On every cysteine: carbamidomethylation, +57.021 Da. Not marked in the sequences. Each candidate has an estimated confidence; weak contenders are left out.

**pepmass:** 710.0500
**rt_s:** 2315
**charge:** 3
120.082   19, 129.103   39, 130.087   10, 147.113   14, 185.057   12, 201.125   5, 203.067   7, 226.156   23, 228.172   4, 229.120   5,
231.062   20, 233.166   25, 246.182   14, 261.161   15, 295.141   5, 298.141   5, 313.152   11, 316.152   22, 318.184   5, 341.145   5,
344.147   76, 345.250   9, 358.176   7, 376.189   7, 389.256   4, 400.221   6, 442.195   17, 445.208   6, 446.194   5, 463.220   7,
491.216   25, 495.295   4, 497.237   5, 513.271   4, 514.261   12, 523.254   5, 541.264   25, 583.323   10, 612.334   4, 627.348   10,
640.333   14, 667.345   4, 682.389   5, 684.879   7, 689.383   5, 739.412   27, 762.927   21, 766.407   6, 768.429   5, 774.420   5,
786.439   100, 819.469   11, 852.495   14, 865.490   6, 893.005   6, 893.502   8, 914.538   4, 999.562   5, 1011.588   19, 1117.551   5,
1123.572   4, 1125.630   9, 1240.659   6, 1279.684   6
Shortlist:
  DDLFLGVKDNPKPSQEVVK - confident
Formula: C95H154N24O31 | Monoisotopic mass: 2127.1212 Da | Precursor error: +3.3 ppm | Share of listed intensity explained: 79% | Bonds covered: 14 of 18 | From protein: Histone-lysine N-methyltransferase SMYD1 (SMYD1, Q8NB12) | Residues: 285-303 | Taxon: Homo sapiens | Measured neutral mass: 2127.128 Da | Order not fixed by the main ion series: G6-V7, S14-E16
Assigned peaks: 120.082 imm F, 129.103 y1-H2O, 130.087 y1-NH3, 147.113 y1, 201.125 int DL-CO, 203.067 a2, 226.156 int PK, 228.172 y2-H2O, 229.120 int DL, 231.062 b2, 233.166 int LF-CO, 246.182 y2, 261.161 int LF, 295.141 int PSQ-H2O, 313.152 int PSQ, 316.152 a3, 318.184 int FLG, 344.147 b3, 345.250 y3, 358.176 int KDN, 376.189 int DLF, 400.221 int GVKD, 442.195 int PSQE, 463.220 a4, 491.216 b4, 541.264 int PSQEV, 640.333 int PSQEVV, 667.345 int PKPSQE, 684.879 y12++, 689.383 y6, 762.927 y14++, 768.429 y7-H2O, 786.439 y7, 819.469 y15++, 893.005 y16++, 893.502 y16++ iso1, 914.538 y8, 1011.588 y9, 1117.551 b10, 1125.630 y10, 1240.659 y11

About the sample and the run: The biological material was derived from Homo sapiens. The digesting enzyme was trypsin. The spectra were recorded with HCD fragmentation.